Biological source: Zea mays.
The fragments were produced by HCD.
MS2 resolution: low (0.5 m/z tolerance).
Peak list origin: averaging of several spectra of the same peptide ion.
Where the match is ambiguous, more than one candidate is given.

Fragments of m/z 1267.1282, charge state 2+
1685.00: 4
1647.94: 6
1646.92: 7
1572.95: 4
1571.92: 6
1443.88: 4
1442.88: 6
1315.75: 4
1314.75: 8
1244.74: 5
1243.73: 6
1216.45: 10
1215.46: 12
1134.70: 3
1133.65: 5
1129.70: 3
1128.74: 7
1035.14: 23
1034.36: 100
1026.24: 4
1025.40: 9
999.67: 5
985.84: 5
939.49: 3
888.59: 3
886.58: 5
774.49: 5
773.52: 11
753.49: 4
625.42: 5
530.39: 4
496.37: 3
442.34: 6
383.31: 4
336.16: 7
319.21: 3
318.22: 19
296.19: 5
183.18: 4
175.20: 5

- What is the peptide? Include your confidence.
  1) STFMPPTSLEQADELINEELLR | high

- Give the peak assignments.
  {"y1": 175.20, "b3-H2O": 318.22, "b3": 336.16, "y3-H2O": 383.31, "y4": 530.39, "y6": 773.52, "y6 isotope": 774.49, "y7": 886.58, "y17^2": 985.84, "y8": 999.67, "y18-H2O^2": 1025.40, "y18^2": 1034.36, "y9": 1128.74, "y9 isotope": 1129.70, "y10": 1243.73, "y10 isotope": 1244.74, "y11": 1314.75, "y11 isotope": 1315.75, "y12": 1442.88, "y12 isotope": 1443.88, "y13": 1571.92, "y13 isotope": 1572.95, "y14": 1685.00}

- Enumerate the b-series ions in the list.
  b3.

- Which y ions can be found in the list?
  y1, y4, y6, y7, y8, y9, y10, y11, y12, y13, y14, y17 and y18.